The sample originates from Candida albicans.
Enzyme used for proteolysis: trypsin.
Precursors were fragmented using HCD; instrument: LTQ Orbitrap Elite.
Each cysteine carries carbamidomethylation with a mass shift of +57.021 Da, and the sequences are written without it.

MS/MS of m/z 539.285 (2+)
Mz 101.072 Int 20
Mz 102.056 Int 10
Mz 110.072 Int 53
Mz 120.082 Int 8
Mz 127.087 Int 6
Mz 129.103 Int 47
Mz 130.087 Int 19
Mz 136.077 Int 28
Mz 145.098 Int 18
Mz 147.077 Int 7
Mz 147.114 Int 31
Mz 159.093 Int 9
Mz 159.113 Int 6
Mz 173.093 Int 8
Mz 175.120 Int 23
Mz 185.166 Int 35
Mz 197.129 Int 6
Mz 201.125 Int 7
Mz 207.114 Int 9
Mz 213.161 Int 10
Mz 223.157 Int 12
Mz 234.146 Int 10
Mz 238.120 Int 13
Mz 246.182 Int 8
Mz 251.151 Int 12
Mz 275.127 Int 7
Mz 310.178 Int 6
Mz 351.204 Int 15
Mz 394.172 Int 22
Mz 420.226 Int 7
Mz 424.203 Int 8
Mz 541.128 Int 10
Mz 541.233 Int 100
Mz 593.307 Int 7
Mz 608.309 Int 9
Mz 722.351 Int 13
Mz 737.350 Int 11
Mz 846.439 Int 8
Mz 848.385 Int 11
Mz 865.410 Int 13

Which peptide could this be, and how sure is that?
1. VLQESTWSK | confident, 99%

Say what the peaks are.
101.072 [imm(Q)], 102.056 [imm(E)], 129.103 [y1-H2O], 130.087 [y1-NH3], 147.114 [y1], 159.093 [imm(W)], 185.166 [a2], 213.161 [b2], 234.146 [y2], 420.226 [y3], 424.203 [y7-H2O++], 608.309 [y5], 737.350 [y6], 848.385 [y7-NH3], 865.410 [y7]

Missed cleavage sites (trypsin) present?
Zero.